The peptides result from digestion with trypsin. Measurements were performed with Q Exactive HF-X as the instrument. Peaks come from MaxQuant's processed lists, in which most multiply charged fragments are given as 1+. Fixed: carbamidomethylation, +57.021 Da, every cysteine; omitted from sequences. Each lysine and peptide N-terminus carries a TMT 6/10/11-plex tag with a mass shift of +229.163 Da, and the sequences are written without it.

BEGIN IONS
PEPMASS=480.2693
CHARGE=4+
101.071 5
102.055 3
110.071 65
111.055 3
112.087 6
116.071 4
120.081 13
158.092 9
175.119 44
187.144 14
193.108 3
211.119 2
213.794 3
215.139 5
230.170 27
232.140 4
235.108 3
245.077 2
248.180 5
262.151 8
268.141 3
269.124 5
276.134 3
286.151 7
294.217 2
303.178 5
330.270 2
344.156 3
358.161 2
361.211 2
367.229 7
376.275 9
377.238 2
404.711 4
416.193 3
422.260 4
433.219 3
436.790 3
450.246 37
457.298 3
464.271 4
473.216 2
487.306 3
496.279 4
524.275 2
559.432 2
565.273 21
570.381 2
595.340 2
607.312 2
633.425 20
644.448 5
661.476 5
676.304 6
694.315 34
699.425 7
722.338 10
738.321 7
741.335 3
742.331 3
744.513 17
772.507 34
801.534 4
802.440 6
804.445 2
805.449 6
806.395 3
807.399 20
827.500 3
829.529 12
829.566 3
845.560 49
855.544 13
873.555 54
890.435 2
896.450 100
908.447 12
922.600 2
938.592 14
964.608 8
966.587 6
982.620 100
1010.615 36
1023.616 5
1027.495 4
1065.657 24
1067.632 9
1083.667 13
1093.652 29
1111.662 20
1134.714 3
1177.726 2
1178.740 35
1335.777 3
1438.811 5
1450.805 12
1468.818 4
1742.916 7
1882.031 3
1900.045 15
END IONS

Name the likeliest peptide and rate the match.
KGQTHTLEDFQR (99%)

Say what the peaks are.
175.12: y1
303.18: y2
450.25: y3
565.27: y4
694.32: y5
807.40: y6
908.45: y7
294.22: b1^2+
644.45: b2
772.51: b3
873.56: b4
1010.62: b5
1111.66: b6
1468.82: b9
158.09: y1-NH3
286.15: y2-NH3
433.22: y3-NH3
676.30: y5-H2O
890.44: y7-H2O
1027.50: y8-H2O
855.54: b4-H2O
1093.65: b6-H2O
1335.78: b8-H2O
1450.81: b9-H2O
559.43: a1
744.51: a3
845.56: a4
982.62: a5
1083.67: a6
187.14: internal-TL-CO
215.14: internal-TL
245.08: internal-ED
276.13: internal-FQ
358.16: internal-LED
101.07: immonium Q
102.06: immonium E
110.07: immonium H
112.09: immonium R-NH3
120.08: immonium F
230.17: whole tag

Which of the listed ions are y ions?
y1, y2, y3, y4, y5, y6 and y7.

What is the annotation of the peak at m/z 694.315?
Ion: y5. m/z: 694.315. Corresponds to the last 5 residues (EDFQR), charge 1+.